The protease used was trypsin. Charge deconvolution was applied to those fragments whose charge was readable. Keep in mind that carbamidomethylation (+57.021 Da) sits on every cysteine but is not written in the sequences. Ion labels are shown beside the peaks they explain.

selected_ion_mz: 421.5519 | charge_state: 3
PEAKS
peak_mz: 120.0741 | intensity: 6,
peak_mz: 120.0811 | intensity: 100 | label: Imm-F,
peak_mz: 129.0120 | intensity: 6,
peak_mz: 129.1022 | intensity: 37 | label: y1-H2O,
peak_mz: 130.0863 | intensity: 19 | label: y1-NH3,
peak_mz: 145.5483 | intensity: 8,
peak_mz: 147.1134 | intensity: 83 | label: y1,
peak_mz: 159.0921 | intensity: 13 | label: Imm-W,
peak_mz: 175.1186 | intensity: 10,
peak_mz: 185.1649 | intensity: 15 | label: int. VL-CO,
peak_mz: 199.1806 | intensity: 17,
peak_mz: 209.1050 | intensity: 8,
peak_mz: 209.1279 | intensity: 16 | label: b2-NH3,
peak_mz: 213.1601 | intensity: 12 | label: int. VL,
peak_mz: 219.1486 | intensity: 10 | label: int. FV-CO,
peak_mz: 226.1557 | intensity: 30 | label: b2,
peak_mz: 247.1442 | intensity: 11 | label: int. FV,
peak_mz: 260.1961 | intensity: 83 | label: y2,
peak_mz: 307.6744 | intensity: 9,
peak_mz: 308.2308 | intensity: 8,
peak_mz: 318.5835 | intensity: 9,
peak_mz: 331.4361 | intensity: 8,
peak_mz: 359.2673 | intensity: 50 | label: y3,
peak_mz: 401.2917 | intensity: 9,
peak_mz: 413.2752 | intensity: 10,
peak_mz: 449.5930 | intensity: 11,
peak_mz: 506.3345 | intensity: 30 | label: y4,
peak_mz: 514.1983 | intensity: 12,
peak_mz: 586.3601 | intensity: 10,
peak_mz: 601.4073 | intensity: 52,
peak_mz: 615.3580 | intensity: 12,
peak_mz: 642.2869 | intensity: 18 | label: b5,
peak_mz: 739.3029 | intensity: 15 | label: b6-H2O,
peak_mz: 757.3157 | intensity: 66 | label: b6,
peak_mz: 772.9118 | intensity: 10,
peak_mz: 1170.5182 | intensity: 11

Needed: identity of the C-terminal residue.
K, that is, lysine.

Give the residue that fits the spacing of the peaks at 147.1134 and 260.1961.
They sit 113.0827 apart, and that matches leucine or isoleucine (L/I) (residue mass 113.0841).

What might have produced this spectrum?
KPWDDDFVLK
Chance of being right: 0.99
Competing matches: none in contention

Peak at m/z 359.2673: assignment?
m/z 359.2673 is due to y3, that is, the last 3 residues (VLK), charge 1+.